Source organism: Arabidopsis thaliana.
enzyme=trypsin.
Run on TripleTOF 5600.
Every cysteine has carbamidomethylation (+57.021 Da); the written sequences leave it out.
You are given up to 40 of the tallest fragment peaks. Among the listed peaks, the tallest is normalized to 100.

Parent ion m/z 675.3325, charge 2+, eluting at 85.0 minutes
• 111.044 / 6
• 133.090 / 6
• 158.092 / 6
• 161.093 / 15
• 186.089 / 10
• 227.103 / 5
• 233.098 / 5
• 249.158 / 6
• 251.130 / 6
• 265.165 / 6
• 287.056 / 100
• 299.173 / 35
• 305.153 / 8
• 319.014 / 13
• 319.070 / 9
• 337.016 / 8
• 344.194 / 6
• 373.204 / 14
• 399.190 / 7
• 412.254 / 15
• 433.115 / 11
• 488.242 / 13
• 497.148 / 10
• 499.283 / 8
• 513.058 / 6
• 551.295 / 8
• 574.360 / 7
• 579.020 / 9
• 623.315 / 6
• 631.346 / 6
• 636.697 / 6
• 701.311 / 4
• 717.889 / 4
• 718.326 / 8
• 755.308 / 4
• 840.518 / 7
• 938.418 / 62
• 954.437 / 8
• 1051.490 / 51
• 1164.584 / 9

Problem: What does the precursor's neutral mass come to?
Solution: Neutral mass = 2 × (m/z − 1.00728) = 1348.650 Da.

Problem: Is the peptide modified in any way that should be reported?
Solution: No modification to report.

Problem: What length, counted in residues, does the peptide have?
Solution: It has 12 residues.

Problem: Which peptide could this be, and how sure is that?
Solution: NALISSFEDPEK
Est. probability: 99%

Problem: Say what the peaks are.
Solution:
mz,ion
158.092,a(2)
186.089,b(2)
227.103,int. PE
299.173,b(3)
373.204,y(3)
412.254,b(4)
488.242,y(4)
499.283,b(5)
938.418,y(8)
1051.490,y(9)
1164.584,y(10)

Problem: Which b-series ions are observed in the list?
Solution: b2, b3, b4 and b5.

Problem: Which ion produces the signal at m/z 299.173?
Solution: That's b(3) at m/z 299.173, in other words the first 3 residues (NAL), charge 1+.

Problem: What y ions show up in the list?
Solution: y3, y4, y8, y9 and y10.

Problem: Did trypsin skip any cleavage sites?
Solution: Zero.